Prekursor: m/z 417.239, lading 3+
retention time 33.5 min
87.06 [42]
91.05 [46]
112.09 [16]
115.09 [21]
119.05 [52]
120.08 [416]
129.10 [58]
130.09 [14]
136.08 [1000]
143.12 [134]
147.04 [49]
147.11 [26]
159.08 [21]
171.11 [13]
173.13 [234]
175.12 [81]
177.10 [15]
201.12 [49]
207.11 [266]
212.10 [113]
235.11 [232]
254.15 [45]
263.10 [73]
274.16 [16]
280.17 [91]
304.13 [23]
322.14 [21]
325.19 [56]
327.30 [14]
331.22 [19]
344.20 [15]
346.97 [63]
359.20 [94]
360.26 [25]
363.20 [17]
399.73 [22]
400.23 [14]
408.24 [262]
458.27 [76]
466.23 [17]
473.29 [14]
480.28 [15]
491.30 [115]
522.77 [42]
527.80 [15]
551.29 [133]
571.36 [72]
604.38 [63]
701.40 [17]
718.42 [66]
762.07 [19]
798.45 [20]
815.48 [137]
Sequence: YASLPNIMK[Methyl]AK
Estimated confidence: probable
Formula: C57H96N14O15S
Intensity explained: 58%
Measured neutral mass: 1248.695 Da
Residues the ladder does not order: Y1-A2, K9-A10
Fragment matches:
87.06 [42] "N immonium"
91.05 [46] "?"
112.09 [16] "?"
115.09 [21] "?"
119.05 [52] "?"
120.08 [416] "?"
129.10 [58] "y1-18"
130.09 [14] "y1-17"
136.08 [1000] "Y immonium"
143.12 [134] "?"
147.04 [49] "?"
147.11 [26] "y1"
159.08 [21] "internal-AS"
171.11 [13] "?"
173.13 [234] "?"
175.12 [81] "?"
177.10 [15] "?"
201.12 [49] "y2-17"
207.11 [266] "a2"
212.10 [113] "internal-PN"
235.11 [232] "b2"
254.15 [45] "?"
263.10 [73] "?"
274.16 [16] "internal-MK[Methyl]"
280.17 [91] "?"
304.13 [23] "b3-18"
322.14 [21] "b3"
325.19 [56] "internal-LPN"
327.30 [14] "?"
331.22 [19] "?"
344.20 [15] "?"
346.97 [63] "?"
359.20 [94] "?"
360.26 [25] "y3"
363.20 [17] "?"
399.73 [22] "y7-17^2"
400.23 [14] "?"
408.24 [262] "y7^2"
458.27 [76] "?"
466.23 [17] "?"
473.29 [14] "y4-18"
480.28 [15] "?"
491.30 [115] "y4"
522.77 [42] "?"
527.80 [15] "?"
551.29 [133] "?"
571.36 [72] "?"
604.38 [63] "y5"
701.40 [17] "y6-17"
718.42 [66] "y6"
762.07 [19] "?"
798.45 [20] "y7-17"
815.48 [137] "y7"

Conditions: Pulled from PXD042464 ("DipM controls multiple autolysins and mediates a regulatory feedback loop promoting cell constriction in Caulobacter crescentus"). The specimen is from Caulobacter vibrioides. Formaldehyde-crosslinked cells grown in M2G with xylose were lysed (French press, Triton X-100), anti-FLAG magnetic bead pull-down, on-bead trypsin digestion, C18 cleanup, LC-MS/MS on Q Exactive Plus. Sample details: strain: NA1000 derivative; material: cells; extract: anti-FLAG co-immunoprecipitation after formaldehyde crosslinking. Digested with trypsin. The instrument was Q Exactive Plus, and the fragmentation method was HCD.